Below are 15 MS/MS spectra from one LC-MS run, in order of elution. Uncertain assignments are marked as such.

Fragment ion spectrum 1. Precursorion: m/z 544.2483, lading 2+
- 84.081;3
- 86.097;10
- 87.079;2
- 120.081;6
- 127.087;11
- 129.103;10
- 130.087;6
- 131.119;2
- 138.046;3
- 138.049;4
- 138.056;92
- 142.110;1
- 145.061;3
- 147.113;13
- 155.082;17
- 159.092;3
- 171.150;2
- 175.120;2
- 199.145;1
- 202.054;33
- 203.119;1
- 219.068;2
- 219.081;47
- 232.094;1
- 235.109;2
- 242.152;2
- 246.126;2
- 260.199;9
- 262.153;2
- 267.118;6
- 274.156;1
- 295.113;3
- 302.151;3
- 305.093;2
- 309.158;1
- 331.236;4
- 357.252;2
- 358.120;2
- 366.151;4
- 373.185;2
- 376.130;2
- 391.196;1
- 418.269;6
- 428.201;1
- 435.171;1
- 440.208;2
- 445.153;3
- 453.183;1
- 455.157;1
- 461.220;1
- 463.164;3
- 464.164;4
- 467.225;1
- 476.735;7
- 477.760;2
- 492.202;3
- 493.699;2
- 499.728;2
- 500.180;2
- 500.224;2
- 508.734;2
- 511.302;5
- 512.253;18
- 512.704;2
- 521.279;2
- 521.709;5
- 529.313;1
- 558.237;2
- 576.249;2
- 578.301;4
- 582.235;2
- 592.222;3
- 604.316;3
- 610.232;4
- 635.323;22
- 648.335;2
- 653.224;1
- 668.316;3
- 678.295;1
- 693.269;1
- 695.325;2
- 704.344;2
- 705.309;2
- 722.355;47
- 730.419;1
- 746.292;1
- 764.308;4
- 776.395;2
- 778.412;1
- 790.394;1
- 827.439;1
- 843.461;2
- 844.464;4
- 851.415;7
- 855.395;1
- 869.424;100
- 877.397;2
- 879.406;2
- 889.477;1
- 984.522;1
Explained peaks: 84.081 is immonium K-17 | 86.097 is immonium L/I | 120.081 is immonium F | 129.103 is y1-18 | 130.087 is y1-17 | 145.061 is internal SG | 147.113 is y1 | 155.082 is b2-64 | 219.081 is b2 | 235.109 is internal FS | 260.199 is y2 | 267.118 is internal M[+15.9949]F-28 | 295.113 is internal M[+15.9949]F | 302.151 is b3-64 | 305.093 is internal SGC[+57.0215] | 309.158 is y6-18(2+) | 331.236 is y3 | 366.151 is b3 | 376.130 is internal GC[+57.0215]SA | 418.269 is y4 | 435.171 is b4-18 | 453.183 is b4 | 476.735 is y9-64(2+) | 499.728 is y9-18(2+) | 500.224 is y9-17(2+) | 508.734 is y9(2+) | 512.253 is precursor-64(2+) | 578.301 is y5 | 635.323 is y6 | 693.269 is b7-64 | 704.344 is y7-18 | 722.355 is y7 | 764.308 is b8-64 | 851.415 is y8-18 | 869.424 is y8 | 877.397 is b9-64
Assignment: AM[+15.9949]FSGC[+57.0215]SALK [99%]
Likely co-fragmented peptide: VVIQGTVESR [z=2] - 175.120 is y1 | 199.145 is b2 | 262.153 is y2 | 391.196 is y3 | 648.335 is y6 | 776.395 is y7 | 889.477 is y8

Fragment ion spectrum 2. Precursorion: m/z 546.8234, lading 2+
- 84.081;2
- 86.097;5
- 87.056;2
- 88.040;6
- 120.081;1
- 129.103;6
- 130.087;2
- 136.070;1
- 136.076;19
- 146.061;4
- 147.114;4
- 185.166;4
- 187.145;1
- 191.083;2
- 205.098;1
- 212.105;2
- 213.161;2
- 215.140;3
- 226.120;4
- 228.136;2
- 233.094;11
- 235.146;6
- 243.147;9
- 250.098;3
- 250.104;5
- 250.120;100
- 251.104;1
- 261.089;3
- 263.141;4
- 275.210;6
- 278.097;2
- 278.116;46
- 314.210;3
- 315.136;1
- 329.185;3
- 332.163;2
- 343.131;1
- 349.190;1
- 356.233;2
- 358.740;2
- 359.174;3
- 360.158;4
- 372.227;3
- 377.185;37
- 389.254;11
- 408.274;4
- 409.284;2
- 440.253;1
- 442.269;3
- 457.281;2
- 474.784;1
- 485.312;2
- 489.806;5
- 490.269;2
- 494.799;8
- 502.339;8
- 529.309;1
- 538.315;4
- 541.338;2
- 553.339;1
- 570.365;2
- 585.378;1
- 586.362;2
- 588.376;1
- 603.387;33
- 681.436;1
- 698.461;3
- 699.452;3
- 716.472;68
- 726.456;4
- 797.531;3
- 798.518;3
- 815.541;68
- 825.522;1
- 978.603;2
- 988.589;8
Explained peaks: 84.081 is immonium K-17 | 86.097 is immonium L/I | 87.056 is a1 | 129.103 is y1-18 | 130.087 is y1-17 | 136.076 is immonium Y | 147.114 is y1 | 185.166 is internal VI-28 | 187.145 is internal IT-28 | 213.161 is internal VI | 215.140 is internal IT | 228.136 is internal LN | 235.146 is internal YV-28 | 243.147 is internal NK | 250.120 is a2 | 261.089 is b2-17 | 263.141 is internal YV | 275.210 is y2 | 278.116 is b2 | 314.210 is internal VIT | 329.185 is internal TLN | 349.190 is a3 | 356.233 is internal LNK | 358.740 is y6(2+) | 359.174 is b3-18 | 360.158 is b3-17 | 372.227 is y3-17 | 377.185 is b3 | 389.254 is y3 | 408.274 is y7(2+) | 442.269 is internal ITLN | 457.281 is internal TLNK | 485.312 is y4-17 | 489.806 is y8(2+) | 490.269 is b4 | 502.339 is y4 | 538.315 is precursor-17(2+) | 585.378 is y5-18 | 586.362 is y5-17 | 603.387 is y5 | 698.461 is y6-18 | 699.452 is y6-17 | 716.472 is y6 | 797.531 is y7-18 | 798.518 is y7-17 | 815.541 is y7 | 978.603 is y8
Assignment: NYVITLNKK [99%]

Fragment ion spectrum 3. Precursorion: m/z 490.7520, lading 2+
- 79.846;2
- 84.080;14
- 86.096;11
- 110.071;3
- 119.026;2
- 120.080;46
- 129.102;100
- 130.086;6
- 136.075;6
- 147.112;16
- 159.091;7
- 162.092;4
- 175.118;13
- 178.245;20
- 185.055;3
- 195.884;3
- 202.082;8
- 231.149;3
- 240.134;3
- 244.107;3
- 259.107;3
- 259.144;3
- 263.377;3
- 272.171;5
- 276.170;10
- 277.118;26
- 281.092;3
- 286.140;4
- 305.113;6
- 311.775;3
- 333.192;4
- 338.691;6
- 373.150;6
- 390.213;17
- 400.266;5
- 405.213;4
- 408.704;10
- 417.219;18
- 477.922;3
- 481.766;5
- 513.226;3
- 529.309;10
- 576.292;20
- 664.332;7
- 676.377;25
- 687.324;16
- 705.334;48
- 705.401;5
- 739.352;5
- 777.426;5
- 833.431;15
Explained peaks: 84.080 is immonium K-17 | 120.080 is immonium F | 129.102 is y1-18 | 130.086 is y1-17 | 147.112 is y1 | 159.091 is immonium W | 244.107 is internal WG | 259.144 is b2-17 | 276.170 is b2 | 333.192 is y2 | 373.150 is internal EWG | 390.213 is y3 | 405.213 is b3 | 408.704 is y6-17(2+) | 417.219 is y6(2+) | 576.292 is y4 | 687.324 is y5-18 | 705.334 is y5 | 833.431 is y6
Assignment: FKEWGWK [99%]

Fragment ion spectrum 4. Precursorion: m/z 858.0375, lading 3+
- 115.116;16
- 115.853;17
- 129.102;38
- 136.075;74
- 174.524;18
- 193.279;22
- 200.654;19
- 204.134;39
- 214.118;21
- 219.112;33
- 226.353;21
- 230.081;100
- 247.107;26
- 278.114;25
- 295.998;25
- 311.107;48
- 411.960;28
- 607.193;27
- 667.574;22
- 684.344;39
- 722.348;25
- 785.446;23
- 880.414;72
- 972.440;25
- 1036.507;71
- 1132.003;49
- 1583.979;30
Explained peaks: 129.102 is y1-18 | 136.075 is immonium Y | 204.134 is y2 | 214.118 is internal GVG | 247.107 is b2-64 | 311.107 is b2 | 880.414 is y8 | 972.440 is y18(2+) | 1036.507 is y10
Assignment: YM[+15.9949]GNFSGDNYNEKGVGFTQNEGK [60%]

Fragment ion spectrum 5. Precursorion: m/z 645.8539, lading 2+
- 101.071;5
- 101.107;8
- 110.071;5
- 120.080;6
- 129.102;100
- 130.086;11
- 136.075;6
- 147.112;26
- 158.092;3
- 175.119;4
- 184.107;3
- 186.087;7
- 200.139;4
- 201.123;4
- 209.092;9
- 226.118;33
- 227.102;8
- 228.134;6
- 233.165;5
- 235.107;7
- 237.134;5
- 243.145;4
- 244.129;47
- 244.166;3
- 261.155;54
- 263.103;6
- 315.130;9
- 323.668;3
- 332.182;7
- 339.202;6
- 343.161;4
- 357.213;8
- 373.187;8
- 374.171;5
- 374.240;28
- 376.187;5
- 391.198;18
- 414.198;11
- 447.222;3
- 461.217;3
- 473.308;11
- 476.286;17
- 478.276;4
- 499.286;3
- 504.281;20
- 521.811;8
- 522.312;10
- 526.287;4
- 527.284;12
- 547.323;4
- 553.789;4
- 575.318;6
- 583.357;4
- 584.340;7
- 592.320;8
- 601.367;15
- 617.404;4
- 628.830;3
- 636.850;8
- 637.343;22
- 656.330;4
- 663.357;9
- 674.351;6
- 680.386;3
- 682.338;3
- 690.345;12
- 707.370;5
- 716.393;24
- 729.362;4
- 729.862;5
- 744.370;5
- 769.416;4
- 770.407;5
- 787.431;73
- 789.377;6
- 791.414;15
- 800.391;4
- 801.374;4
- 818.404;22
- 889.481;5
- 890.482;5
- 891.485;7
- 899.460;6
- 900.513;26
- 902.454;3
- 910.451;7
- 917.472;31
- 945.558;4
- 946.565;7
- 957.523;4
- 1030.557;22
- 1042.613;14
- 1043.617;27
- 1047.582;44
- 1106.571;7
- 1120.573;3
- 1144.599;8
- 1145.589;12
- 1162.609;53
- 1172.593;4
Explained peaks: 101.071 is immonium Q | 101.107 is a1 | 120.080 is immonium F | 129.102 is y1-18 | 130.086 is y1-17 | 147.112 is y1 | 200.139 is internal QV-28 | 226.118 is b2-18 | 227.102 is b2-17 | 228.134 is internal QV | 235.107 is internal DF-28 | 243.145 is y2-18 | 244.129 is b2 | 261.155 is y2 | 263.103 is internal DF | 315.130 is internal ADQ | 343.161 is internal DQV | 357.213 is y3-17 | 373.187 is b3-18 | 374.171 is b3-17 | 374.240 is y3 | 376.187 is internal DFI | 391.198 is b3 | 414.198 is internal ADQV | 447.222 is internal DFIA | 473.308 is y4 | 476.286 is a4 | 504.281 is b4 | 547.323 is a5 | 575.318 is b5 | 584.340 is y5-17 | 601.367 is y5 | 636.850 is precursor-18(2+) | 637.343 is precursor-17(2+) | 690.345 is b6 | 716.393 is y6 | 769.416 is y7-18 | 770.407 is y7-17 | 787.431 is y7 | 800.391 is b7-18 | 801.374 is b7-17 | 818.404 is b7 | 889.481 is a8 | 899.460 is b8-18 | 900.513 is y8 | 917.472 is b8 | 1030.557 is b9 | 1047.582 is y9 | 1144.599 is b10 | 1145.589 is y10-17 | 1162.609 is y10
Assignment: KDFIADQVLNK [99%]
Likely co-fragmented peptide: VHLQNAQVPSEIVELKK [z=3] - 237.134 is b2 | 478.276 is b4 | 592.320 is b5 | 663.357 is b6 | 791.414 is b7 | 890.482 is b8 | 945.558 is y8 | 1042.613 is y9

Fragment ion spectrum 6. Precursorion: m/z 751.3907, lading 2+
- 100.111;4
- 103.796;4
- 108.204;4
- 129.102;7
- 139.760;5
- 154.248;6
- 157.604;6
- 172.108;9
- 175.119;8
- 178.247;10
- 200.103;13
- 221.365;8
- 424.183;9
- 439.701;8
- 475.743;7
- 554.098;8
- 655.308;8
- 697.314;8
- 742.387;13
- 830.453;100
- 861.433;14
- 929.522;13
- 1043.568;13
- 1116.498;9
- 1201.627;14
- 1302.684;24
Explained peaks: 172.108 is a2 | 175.119 is y1 | 200.103 is b2 | 655.308 is b7-17 | 742.387 is precursor-18(2+) | 830.453 is y7 | 929.522 is y8 | 1043.568 is y9 | 1201.627 is y11 | 1302.684 is y12
Assignment: QATSANVPMVTQVR [90%]

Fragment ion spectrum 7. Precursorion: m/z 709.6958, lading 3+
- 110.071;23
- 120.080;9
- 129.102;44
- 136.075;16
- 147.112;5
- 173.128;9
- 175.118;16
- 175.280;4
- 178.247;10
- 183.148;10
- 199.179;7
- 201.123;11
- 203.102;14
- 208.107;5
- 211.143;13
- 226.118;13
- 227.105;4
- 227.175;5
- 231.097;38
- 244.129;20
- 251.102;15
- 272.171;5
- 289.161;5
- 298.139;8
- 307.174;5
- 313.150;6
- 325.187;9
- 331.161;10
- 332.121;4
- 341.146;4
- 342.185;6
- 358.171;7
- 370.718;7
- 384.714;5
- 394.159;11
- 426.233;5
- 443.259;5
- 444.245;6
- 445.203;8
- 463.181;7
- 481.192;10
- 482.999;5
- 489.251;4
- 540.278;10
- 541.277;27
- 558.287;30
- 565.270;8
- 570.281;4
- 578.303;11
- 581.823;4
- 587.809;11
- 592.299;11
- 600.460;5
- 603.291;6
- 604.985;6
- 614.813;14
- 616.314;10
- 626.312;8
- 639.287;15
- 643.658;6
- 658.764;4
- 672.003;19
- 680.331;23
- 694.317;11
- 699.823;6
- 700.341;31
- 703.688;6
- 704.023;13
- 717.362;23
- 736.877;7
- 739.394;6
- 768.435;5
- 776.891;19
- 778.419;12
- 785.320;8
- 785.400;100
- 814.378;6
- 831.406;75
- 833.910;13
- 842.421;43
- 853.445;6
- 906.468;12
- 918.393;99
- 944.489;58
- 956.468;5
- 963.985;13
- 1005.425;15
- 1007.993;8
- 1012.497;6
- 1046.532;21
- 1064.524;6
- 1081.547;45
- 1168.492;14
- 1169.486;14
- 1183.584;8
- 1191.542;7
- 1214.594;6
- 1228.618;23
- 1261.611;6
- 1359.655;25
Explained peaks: 110.071 is immonium H | 120.080 is immonium F | 173.128 is a2 | 175.118 is y1 | 183.148 is internal PI-28 | 201.123 is b2 | 211.143 is internal PI | 244.129 is internal DK | 289.161 is y2 | 298.139 is b3-18 | 313.150 is internal SDK-18 | 325.187 is internal NPI | 331.161 is internal SDK | 342.185 is internal PIM | 358.171 is internal DKN | 384.714 is b7(2+) | 426.233 is b4-18 | 444.245 is b4 | 445.203 is internal SDKN | 489.251 is internal PIMF | 540.278 is b5-18 | 541.277 is y9(2+) | 558.287 is b5 | 592.299 is b10(2+) | 614.813 is y10(2+) | 616.314 is y5 | 626.312 is internal PIMFH | 672.003 is y17(3+) | 680.331 is y11(2+) | 700.341 is y6-17 | 703.688 is precursor-18(3+) | 704.023 is precursor-17(3+) | 717.362 is y6 | 736.877 is y12(2+) | 739.394 is internal PIMFHL | 776.891 is y13-17(2+) | 785.400 is y13(2+) | 814.378 is y7-17 | 831.406 is y7 | 833.910 is y14-17(2+) | 842.421 is y14(2+) | 906.468 is y15(2+) | 944.489 is y8 | 963.985 is y16(2+) | 1046.532 is b9 | 1064.524 is y9-17 | 1081.547 is y9 | 1183.584 is b10 | 1228.618 is y10 | 1359.655 is y11
Assignment: LSDKNPIMFHLNTNNVNR [99%]

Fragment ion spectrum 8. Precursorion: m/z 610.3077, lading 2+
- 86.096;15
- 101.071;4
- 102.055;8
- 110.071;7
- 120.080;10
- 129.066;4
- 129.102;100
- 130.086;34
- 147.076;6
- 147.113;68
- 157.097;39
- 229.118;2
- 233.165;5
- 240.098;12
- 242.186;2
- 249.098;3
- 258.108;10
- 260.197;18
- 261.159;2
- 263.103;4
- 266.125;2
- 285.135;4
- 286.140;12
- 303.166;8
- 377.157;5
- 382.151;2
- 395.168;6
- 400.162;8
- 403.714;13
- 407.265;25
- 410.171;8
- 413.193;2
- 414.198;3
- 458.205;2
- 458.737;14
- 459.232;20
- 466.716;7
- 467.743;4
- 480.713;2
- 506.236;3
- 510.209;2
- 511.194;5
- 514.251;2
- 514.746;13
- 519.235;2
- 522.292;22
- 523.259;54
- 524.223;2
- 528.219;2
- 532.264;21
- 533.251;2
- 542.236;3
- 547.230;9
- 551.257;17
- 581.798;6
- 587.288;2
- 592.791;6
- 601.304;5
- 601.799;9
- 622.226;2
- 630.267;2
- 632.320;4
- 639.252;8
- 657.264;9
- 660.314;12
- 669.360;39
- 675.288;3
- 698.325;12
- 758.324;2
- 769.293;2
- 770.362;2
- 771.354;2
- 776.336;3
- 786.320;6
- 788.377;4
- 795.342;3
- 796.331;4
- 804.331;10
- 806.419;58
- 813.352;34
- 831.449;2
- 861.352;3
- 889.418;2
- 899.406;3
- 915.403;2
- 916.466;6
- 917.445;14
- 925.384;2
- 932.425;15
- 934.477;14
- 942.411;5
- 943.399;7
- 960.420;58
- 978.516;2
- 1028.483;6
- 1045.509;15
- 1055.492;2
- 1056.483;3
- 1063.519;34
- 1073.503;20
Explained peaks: 86.096 is immonium L/I | 101.071 is immonium Q | 102.055 is immonium E | 110.071 is immonium H | 120.080 is immonium F | 129.102 is a2 | 130.086 is y1-17 | 147.113 is y1 | 157.097 is b2 | 229.118 is internal VE | 233.165 is internal FI-28 | 240.098 is internal EQ-18 | 242.186 is y2-18 | 258.108 is internal EQ | 260.197 is y2 | 261.159 is internal FI | 263.103 is internal FD | 266.125 is internal QH | 285.135 is internal HF | 286.140 is b3 | 377.157 is internal EQH-18 | 395.168 is internal EQH | 400.162 is internal HFD | 403.714 is y6(2+) | 407.265 is y3 | 410.171 is internal FDF | 413.193 is internal QHF | 414.198 is b4 | 458.737 is y7-18(2+) | 459.232 is y7-17(2+) | 467.743 is y7(2+) | 480.713 is b8(2+) | 522.292 is y4 | 523.259 is y8-18(2+) | 528.219 is internal QHFD | 532.264 is y8(2+) | 533.251 is b5-18 | 542.236 is internal EQHF | 547.230 is internal HFDF | 551.257 is b5 | 581.798 is y9(2+) | 601.304 is precursor-18(2+) | 601.799 is precursor-17(2+) | 669.360 is y5 | 698.325 is b6 | 795.342 is b7-18 | 796.331 is b7-17 | 806.419 is y6 | 813.352 is b7 | 916.466 is y7-18 | 917.445 is y7-17 | 932.425 is a8 | 934.477 is y7 | 942.411 is b8-18 | 943.399 is b8-17 | 960.420 is b8 | 1045.509 is y8-18 | 1055.492 is b9-18 | 1056.483 is b9-17 | 1063.519 is y8 | 1073.503 is b9
Assignment: GVEQHFDFIK [99%]

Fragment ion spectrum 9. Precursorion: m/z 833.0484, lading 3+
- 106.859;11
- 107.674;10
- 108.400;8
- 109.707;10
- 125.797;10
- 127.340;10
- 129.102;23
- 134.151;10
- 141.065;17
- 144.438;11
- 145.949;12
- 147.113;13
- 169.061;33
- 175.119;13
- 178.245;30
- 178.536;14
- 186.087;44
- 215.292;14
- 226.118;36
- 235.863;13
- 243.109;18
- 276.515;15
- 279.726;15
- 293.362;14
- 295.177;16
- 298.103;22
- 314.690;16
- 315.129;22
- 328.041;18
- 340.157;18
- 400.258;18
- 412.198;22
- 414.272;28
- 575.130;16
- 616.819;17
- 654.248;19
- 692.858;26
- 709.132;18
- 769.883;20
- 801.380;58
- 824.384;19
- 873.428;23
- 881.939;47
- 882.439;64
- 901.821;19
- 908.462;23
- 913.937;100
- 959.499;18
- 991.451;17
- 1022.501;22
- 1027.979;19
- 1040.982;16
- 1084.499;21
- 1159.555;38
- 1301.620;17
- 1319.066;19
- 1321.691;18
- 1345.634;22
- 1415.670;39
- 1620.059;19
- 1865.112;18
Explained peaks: 129.102 is y1-18 | 147.113 is y1 | 169.061 is b2-17 | 186.087 is b2 | 298.103 is b3-17 | 315.129 is b3 | 412.198 is internal PQW | 654.248 is b6-17 | 801.380 is y14(2+) | 881.939 is y16-64(2+) | 882.439 is y16-64(2+)+i | 908.462 is y8 | 913.937 is y16(2+) | 1022.501 is y9 | 1027.979 is y18(2+) | 1159.555 is y10 | 1415.670 is y13
Assignment: ANEQNNPQWANAHNAELM[+15.9949]GMLK [55%] or ANEQNNPQWANAHNAELMGM[+15.9949]LK [35%]

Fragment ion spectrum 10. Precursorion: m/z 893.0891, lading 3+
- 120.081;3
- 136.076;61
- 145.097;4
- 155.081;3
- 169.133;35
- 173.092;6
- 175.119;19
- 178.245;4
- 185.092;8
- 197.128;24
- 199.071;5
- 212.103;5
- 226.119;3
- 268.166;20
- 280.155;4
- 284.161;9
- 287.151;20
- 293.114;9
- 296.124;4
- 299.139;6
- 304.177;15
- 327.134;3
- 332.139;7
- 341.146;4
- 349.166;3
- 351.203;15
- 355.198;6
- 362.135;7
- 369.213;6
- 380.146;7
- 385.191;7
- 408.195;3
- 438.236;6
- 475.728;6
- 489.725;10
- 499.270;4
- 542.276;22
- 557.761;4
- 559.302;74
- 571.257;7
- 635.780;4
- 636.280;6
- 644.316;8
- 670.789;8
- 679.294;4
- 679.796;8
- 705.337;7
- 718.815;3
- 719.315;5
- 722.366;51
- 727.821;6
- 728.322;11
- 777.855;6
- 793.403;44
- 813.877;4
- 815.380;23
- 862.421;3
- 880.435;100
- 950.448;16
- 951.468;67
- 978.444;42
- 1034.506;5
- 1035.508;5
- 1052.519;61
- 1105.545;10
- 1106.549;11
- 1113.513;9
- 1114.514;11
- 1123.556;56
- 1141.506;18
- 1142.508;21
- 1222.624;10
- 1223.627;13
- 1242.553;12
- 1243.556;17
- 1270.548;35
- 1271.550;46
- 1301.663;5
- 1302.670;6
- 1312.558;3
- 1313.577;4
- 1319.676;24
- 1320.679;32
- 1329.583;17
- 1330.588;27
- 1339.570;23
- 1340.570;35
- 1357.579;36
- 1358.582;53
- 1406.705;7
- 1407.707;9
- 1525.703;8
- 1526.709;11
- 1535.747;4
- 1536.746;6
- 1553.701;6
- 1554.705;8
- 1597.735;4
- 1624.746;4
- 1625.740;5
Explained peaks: 120.081 is immonium F | 136.076 is immonium Y | 175.119 is y1 | 287.151 is b2-17 | 304.177 is b2 | 341.146 is internal PNE | 362.135 is internal YES-18 | 369.213 is internal SPIA | 380.146 is internal YES | 408.195 is b7(2+) | 489.725 is b8(2+) | 499.270 is y4-17 | 571.257 is b9(2+) | 635.780 is b10(2+) | 644.316 is b5 | 679.294 is b11(2+) | 718.815 is b12-18(2+) | 719.315 is b12-18(2+)+i | 727.821 is b12(2+) | 815.380 is b7 | 950.448 is a8 | 978.444 is b8 | 1113.513 is a9 | 1114.514 is a9+i | 1141.506 is b9 | 1142.508 is b9+i | 1242.553 is a10 | 1243.556 is a10+i | 1270.548 is b10 | 1271.550 is b10+i | 1329.583 is a11 | 1330.588 is a11+i | 1339.570 is b11-18 | 1340.570 is b11-18+i | 1357.579 is b11 | 1358.582 is b11+i
Assignment: FRPNEGNYYESPIATTSAYPLMR [90%]

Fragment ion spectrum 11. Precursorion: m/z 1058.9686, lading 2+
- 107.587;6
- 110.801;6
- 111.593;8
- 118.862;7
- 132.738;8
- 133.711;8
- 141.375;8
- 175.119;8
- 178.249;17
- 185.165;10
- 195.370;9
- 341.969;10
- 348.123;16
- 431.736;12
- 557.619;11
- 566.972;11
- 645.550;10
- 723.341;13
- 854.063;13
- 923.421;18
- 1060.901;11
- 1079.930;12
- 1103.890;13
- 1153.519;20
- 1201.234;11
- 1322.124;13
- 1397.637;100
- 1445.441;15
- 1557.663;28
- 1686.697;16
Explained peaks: 175.119 is y1 | 185.165 is a2 | 348.123 is internal AM[+15.9949]E | 723.341 is y6 | 923.421 is y8 | 1153.519 is y10 | 1397.637 is y12 | 1557.663 is y13 | 1686.697 is y14
Assignment: VLAM[+15.9949]EC[+57.0215]PFTEAEFENTGR [90%]

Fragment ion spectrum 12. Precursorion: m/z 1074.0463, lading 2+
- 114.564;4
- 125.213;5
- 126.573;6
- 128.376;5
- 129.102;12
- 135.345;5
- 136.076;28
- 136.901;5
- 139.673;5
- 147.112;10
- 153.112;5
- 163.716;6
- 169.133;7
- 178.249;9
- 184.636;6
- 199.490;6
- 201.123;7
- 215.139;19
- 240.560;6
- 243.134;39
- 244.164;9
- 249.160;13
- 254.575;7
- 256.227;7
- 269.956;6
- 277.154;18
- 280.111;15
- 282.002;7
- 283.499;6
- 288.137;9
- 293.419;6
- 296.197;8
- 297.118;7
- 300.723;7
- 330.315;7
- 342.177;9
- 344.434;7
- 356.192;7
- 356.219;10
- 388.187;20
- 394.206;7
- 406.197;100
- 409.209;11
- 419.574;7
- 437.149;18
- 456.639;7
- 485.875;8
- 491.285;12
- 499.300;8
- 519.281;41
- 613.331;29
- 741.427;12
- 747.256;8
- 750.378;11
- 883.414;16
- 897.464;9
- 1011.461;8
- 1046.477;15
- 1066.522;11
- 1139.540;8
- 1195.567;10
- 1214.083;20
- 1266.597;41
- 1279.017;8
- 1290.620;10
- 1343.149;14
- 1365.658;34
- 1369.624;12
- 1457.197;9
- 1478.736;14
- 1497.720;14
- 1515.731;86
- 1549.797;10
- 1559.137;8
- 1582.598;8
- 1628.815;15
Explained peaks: 129.102 is y1-18 | 136.076 is immonium Y | 147.112 is y1 | 215.139 is a2 | 243.134 is b2 | 388.187 is b3-18 | 406.197 is b3 | 491.285 is a4 | 519.281 is b4 | 883.414 is y7 | 1046.477 is y8 | 1497.720 is y13-18 | 1515.731 is y13 | 1628.815 is b14
Assignment: EIYIIPSTALYSYNKEDK [90%]

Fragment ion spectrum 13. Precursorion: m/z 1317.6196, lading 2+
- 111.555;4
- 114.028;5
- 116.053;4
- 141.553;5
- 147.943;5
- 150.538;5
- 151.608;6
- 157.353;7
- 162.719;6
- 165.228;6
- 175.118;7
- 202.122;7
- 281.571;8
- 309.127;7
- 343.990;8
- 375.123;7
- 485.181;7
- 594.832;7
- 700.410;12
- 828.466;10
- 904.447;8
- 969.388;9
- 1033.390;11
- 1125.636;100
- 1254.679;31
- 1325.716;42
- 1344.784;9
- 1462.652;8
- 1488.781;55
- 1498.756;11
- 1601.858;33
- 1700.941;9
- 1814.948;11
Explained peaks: 175.118 is y1 | 700.410 is y7 | 828.466 is y8 | 969.388 is b9-64 | 1033.390 is b9 | 1125.636 is y11 | 1254.679 is y12 | 1325.716 is y13 | 1488.781 is y14 | 1601.858 is y15 | 1700.941 is y16
Assignment: NANEM[+15.9949]DENVLYAEPSLQGNAVIAR [90%]

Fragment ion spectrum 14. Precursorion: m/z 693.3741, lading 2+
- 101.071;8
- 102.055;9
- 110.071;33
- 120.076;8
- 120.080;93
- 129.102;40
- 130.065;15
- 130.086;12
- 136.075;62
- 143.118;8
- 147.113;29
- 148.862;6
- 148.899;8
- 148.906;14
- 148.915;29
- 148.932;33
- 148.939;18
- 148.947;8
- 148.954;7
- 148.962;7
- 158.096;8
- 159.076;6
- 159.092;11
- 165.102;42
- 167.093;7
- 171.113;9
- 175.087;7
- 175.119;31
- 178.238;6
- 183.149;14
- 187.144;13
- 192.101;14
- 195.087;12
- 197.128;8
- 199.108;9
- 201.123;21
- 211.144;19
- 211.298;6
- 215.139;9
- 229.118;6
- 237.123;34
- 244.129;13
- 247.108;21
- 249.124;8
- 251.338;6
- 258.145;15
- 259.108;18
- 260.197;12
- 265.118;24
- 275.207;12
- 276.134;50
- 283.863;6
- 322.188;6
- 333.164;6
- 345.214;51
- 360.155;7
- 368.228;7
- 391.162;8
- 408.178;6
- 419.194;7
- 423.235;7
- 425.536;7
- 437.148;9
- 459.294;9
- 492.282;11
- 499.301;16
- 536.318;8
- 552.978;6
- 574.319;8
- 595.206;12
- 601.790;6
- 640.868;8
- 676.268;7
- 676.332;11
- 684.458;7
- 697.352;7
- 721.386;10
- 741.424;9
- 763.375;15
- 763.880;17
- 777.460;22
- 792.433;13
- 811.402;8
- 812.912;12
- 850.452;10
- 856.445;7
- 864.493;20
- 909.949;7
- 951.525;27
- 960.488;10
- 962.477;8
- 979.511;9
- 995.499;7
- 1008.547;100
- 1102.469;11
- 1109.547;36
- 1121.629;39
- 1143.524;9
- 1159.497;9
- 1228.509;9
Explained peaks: 120.080 is immonium F | 136.075 is immonium Y | 175.119 is y1 | 237.123 is a2 | 247.108 is b2-18 | 258.145 is internal IGS | 265.118 is b2 | 322.188 is y2 | 423.235 is y3 | 536.318 is y4 | 777.460 is y7 | 864.493 is y8 | 951.525 is y9 | 1008.547 is y10 | 1121.629 is y11
Assignment: YTIGSSGALLTFR [99%]

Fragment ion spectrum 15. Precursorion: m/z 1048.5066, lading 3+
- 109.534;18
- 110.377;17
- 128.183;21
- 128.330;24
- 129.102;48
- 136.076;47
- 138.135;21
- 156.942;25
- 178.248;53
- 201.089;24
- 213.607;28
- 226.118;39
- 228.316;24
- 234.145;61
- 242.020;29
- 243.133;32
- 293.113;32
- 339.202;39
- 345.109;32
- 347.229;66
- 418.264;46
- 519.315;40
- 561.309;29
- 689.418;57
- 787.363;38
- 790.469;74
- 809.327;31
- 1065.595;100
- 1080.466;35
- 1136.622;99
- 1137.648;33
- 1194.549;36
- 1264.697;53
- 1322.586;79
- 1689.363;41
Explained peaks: 129.102 is y1-18 | 136.076 is immonium Y | 226.118 is b2-18 | 234.145 is y2 | 243.133 is internal EL | 293.113 is internal EY | 339.202 is internal PLQ | 347.229 is y3 | 418.264 is y4 | 519.315 is y5 | 689.418 is y7 | 790.469 is y8 | 1065.595 is y10 | 1136.622 is y11 | 1264.697 is y12 | 1322.586 is b11
Assignment: DKPLQGDFEYELEGEEQAFQTGLTALSK [90%]

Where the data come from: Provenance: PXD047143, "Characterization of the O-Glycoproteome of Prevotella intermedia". The sample was taken from Prevotella intermedia ATCC 25611 = DSM 20706. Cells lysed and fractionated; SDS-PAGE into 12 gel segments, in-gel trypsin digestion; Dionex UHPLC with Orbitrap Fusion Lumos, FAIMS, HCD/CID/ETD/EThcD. Recorded for this sample: strain: ATCC 25611. The protease here was trypsin. The experiment used Orbitrap Fusion Lumos as its mass spectrometer.